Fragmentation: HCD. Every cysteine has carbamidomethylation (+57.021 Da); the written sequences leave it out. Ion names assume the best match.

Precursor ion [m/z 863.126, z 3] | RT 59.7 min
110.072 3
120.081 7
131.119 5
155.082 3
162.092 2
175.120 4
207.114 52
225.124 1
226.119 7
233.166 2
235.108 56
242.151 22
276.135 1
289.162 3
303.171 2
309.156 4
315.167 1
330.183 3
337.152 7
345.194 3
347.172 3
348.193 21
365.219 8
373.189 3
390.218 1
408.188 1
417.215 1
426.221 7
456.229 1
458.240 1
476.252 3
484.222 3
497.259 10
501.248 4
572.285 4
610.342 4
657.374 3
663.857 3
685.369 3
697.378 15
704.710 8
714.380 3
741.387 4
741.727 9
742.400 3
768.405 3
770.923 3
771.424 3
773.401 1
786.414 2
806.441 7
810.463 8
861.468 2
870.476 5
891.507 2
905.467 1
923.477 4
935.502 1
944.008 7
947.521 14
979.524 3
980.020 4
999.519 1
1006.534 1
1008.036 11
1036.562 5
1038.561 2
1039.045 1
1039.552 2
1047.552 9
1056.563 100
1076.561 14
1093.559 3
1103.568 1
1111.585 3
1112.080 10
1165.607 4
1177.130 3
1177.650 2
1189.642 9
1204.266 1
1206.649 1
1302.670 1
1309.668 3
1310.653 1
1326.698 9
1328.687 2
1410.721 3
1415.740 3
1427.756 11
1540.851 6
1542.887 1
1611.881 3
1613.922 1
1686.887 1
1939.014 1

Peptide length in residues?
23 residues in total.

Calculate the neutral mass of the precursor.
Multiplying (m/z − 1.00728) by 3 gives a neutral mass of 2586.356 Da.

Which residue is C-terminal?
R, arginine.

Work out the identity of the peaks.
175.120 y1 +R | 289.162 y2 +N | 426.221 y3 +H | 497.259 y4 +A | 610.342 y5 +L | 697.378 y6 +S | 810.463 y7 +L | 947.521 y8 +H | 1076.561 y9 +E | 1189.642 y10 +L | 1326.698 y11 +H | 663.857 y11^2 | 1427.756 y12 +T | 714.380 y12^2 | 1540.851 y13 +L | 770.923 y13^2 | 1611.881 y14 +A | 806.441 y14^2 | 870.476 y15^2 +Q | 944.008 y16^2 +F | 979.524 y17^2 +A | 1008.036 y18^2 +G | 1056.563 y19^2 +P | 1177.130 y21^2 +LQ | 235.108 b2 +SF | 348.193 b3 +L | 476.252 b4 +Q | 1309.668 y11-17 | 1410.721 y12-17 | 861.468 y15-18^2 | 935.502 y16-17^2 | 999.519 y18-17^2 | 1047.552 y19-18^2 | 1111.585 y20-18^2 | 1112.080 y20-17^2 | 330.183 b3-18 | 458.240 b4-18 | 207.114 a2 | 155.082 internal PG | 226.119 internal QP | 242.151 internal LQ | 276.135 internal FQ | 347.172 internal AFQ | 373.189 internal PGAF | 501.248 internal PGAFQ | 572.285 internal PGAFQA | 110.072 immonium H | 120.081 immonium F | 771.424 y13^2 isotope | 980.020 y17^2 isotope

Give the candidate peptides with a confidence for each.
SFLQPGAFQALTHLEHLSLAHNR
Assignment confidence: secure

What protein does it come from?
Transforming growth factor beta activator LRRC32 (LRRC32, Q14392), residues 86 to 108.

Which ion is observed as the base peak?
m/z 1056.563 is y19^2: the last 19 residues (PGAFQALTHLEHLSLAHNR), charge 2+.

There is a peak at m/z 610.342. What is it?
m/z 610.342: y5, the last 5 residues (LAHNR), charge 1+.